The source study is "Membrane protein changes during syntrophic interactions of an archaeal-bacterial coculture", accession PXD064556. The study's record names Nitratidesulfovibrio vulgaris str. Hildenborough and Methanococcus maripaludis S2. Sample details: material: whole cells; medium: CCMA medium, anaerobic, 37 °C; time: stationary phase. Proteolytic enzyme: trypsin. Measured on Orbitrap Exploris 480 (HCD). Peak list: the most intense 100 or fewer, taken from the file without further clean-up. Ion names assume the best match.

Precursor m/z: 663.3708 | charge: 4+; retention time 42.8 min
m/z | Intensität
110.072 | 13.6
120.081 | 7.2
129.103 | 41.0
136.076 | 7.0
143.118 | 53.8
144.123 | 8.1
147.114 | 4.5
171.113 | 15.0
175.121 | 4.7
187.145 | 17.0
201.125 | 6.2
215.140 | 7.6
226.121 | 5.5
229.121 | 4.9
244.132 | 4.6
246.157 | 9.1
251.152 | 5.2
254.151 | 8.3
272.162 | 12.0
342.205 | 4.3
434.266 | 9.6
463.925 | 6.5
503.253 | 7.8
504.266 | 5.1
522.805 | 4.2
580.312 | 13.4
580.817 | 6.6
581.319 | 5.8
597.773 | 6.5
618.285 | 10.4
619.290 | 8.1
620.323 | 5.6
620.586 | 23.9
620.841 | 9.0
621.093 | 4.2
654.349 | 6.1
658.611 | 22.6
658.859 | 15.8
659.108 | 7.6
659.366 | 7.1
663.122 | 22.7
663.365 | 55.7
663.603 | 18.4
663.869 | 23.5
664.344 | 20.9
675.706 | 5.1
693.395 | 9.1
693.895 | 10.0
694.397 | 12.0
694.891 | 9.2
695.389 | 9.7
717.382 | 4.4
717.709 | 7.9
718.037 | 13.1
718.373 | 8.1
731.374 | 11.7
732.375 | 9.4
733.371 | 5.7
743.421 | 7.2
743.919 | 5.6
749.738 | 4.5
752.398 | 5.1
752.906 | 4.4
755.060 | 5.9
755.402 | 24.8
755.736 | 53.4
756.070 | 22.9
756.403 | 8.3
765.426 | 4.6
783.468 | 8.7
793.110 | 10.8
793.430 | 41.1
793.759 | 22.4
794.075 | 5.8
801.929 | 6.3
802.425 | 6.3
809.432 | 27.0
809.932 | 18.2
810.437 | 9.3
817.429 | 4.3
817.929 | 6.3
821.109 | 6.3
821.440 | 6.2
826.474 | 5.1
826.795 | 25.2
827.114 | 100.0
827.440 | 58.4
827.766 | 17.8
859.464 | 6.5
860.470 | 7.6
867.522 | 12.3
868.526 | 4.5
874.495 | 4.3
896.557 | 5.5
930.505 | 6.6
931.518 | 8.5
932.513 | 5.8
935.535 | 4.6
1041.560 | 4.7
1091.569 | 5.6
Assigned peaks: y1+ at 147.11 | y5+ at 580.31 | y6+ at 693.40 | y8+ at 935.54 | y14++ at 809.43 | y18++ at 1041.56 | y20+++ at 765.43 | b2+ at 244.13 | b7+ at 783.47 | b8+ at 896.56 | b14++ at 801.93 | y1-H2O+ at 129.10 | y2-NH3+ at 201.13 | y13-NH3++ at 752.40 | b2-H2O+ at 226.12 | b14-NH3++ at 793.43 | prec-H2O++++ at 658.86 | imm. H at 110.07 | imm. Y at 136.08 | y5+ M+1 at 581.32 | prec-H2O++++ M+1 at 659.11 | y13-NH3++ M+1 at 752.91 | b14++ M+1 at 802.43 | y14++ M+1 at 809.93 | y14++ M+2 at 810.44
Candidate: KDILVVDLHPVEDEINKLAQYAK (0.99)
PTMs: none; Formula: C120H196N30O37; Mass error: +6.2 ppm; Backbone bonds with an ion: 11 of 22; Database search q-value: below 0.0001; From protein: Tetrahydromethanopterin S-methyltransferase subunit B (mtrB, Q6LWZ1); Position in protein: 26-48; Organism: Methanococcus maripaludis; Neutral mass: 2649.454 Da; Residues whose order the peaks leave open: K1-D2, L4-V5, V6-D7, P10-E14, N16-K17, A19-A22